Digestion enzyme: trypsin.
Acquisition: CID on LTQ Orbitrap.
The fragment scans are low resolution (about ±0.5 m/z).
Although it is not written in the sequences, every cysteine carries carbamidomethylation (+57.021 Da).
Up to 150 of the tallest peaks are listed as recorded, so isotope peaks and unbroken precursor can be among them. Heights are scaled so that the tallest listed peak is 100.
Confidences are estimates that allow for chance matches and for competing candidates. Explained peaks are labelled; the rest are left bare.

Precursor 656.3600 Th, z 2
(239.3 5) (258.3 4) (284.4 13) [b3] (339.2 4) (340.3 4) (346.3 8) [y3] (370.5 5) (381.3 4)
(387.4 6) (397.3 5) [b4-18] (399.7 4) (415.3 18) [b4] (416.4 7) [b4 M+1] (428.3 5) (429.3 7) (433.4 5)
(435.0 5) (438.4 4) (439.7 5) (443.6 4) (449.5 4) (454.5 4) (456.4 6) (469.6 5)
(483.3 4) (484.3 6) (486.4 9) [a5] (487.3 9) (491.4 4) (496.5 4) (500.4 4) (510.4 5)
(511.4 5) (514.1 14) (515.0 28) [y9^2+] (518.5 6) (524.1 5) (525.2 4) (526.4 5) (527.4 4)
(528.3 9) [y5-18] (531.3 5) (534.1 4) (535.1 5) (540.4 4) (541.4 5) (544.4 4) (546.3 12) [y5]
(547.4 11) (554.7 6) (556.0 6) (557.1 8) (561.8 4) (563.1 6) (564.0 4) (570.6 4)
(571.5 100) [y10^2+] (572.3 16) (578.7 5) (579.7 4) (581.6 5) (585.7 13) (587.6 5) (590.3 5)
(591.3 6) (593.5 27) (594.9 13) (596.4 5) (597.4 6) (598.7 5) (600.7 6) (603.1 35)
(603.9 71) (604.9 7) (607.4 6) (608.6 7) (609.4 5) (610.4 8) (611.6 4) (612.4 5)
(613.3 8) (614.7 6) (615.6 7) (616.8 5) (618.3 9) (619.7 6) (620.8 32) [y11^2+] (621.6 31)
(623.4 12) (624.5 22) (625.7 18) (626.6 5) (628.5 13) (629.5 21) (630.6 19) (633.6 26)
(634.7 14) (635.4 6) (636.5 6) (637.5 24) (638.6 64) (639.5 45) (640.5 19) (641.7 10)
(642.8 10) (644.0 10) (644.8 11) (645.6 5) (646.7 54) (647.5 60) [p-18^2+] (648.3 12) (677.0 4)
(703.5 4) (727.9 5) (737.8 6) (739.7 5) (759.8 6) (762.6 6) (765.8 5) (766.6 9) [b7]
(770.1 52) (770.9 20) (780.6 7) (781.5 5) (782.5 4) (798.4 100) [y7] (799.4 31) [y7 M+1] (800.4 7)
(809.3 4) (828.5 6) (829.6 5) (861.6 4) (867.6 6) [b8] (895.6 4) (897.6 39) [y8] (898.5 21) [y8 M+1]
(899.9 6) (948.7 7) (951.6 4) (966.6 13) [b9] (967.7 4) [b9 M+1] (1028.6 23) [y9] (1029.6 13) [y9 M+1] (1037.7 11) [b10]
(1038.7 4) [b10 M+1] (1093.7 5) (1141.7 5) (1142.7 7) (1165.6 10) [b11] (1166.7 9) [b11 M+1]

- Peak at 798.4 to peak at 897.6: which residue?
  Peak-to-peak difference 99.2; matches valine (V), residue mass 99.1.

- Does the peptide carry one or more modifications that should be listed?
  No modifications to list.

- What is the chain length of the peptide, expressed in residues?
  Residues: 12.

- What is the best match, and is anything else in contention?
  * AVLMVHDTVAQK: secure